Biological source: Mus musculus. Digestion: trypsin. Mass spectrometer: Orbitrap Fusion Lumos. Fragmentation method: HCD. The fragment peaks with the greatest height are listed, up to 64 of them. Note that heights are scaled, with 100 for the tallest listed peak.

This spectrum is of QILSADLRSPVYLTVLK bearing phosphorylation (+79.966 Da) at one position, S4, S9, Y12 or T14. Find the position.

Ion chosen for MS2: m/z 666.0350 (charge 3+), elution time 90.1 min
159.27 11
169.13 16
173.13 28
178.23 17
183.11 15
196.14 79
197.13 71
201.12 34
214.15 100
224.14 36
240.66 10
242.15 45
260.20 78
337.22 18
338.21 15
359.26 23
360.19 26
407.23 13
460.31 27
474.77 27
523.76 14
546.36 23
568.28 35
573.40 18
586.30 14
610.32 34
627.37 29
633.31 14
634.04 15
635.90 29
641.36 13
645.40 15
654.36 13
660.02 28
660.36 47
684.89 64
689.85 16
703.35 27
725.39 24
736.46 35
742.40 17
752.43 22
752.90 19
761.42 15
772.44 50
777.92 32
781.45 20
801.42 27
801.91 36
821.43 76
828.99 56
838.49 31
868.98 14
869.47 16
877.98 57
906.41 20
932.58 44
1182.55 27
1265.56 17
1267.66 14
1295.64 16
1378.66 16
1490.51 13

Localized to S9: QILSADLRS[Phospho]PVYLTVLK. Localization to S9 is in line with y6 at 736.46 and y8 at 932.58; localization to Y12 is not. ion(s): y11++ at 684.89, y12++ at 742.40 and y13++ at 777.92 | fits: S9 | does not fit: S4. Looking at y4 at 460.31, y6 at 736.46 and y8 at 932.58, the match is with S9, not with T14.

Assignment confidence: confident, 99%
Matched peaks:
- a2, 214.15
- y2, 260.20
- y14++, 821.43
- int(PV), 197.13
- y11++, 684.89
- y15++, 877.98
- y15-H3PO4++, 828.99
- y14-H3PO4++, 772.44
- p-NH3+++, 660.36
- b2, 242.15
- y8, 932.58
- b2-H2O, 224.14
- y6, 736.46
- int(LS), 201.12
- b6-H2O, 610.32
- y13++, 777.92
- y11-H3PO4++, 635.90
- p-H2O+++, 660.02
- int(LS-CO), 173.13
- y4, 460.31
- b12-H2O++, 703.35
- int(PVY), 360.19
- y3, 359.26
- y5, 573.40
- b3-H2O, 337.22
- y12++, 742.40
- y15-NH3++, 869.47
- int(PV-CO), 169.13
- int(LS-H2O), 183.11
- b3-NH3, 338.21
- y15-H2O++, 868.98
- b9-H2O++, 523.76